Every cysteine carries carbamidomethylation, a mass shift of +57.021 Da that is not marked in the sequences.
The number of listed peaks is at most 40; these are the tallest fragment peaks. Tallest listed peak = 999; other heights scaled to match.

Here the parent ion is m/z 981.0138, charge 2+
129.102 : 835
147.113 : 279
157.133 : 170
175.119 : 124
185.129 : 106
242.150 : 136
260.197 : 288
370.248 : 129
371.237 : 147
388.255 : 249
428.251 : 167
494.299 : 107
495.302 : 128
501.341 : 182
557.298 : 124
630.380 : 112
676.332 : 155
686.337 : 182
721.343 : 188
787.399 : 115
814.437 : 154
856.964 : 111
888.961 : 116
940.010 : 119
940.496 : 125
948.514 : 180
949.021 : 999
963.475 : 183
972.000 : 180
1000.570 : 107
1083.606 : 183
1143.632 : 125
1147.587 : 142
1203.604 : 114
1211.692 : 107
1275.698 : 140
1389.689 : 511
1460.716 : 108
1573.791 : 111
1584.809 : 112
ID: ALKDEEKM[+15.9949]ELQEIQLK (very strong)
Monoisotopic mass: 1960.0187 Da | Bonds covered: 12 of 15 | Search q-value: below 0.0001 | Protein's organism: Homo sapiens
Assignments:
m/z 147.11: y1
m/z 260.20: y2
m/z 388.26: y3
m/z 501.34: y4
m/z 630.38: y5
m/z 1000.57: y8
m/z 1147.59: y9
m/z 1275.70: y10
m/z 888.96: y14 2+
m/z 185.13: b2
m/z 428.25: b4
m/z 557.30: b5
m/z 686.34: b6
m/z 814.44: b7
m/z 1203.60: b10
m/z 1460.72: b12
m/z 1573.79: b13
m/z 787.40: b13 2+
m/z 129.10: y1-H2O
m/z 370.25: y3-H2O
m/z 1083.61: y9-CH4SO
m/z 1584.81: y13-CH4SO
m/z 856.96: y14-CH4SO 2+
m/z 157.13: a2
m/z 949.02: p-CH4SO 2+
m/z 972.00: p-H2O 2+
m/z 242.15: internal-LQ

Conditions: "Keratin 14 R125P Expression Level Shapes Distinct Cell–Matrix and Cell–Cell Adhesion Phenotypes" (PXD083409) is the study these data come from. Organism: Homo sapiens. Conditions of this sample: material: integrin adhesion complexes from keratinocytes; time: 72 h culture; extract: DTBP-crosslinked integrin adhesion complex isolation, in-gel trypsin digestion. Protease: trypsin. The experiment used Q Exactive HF as its mass spectrometer.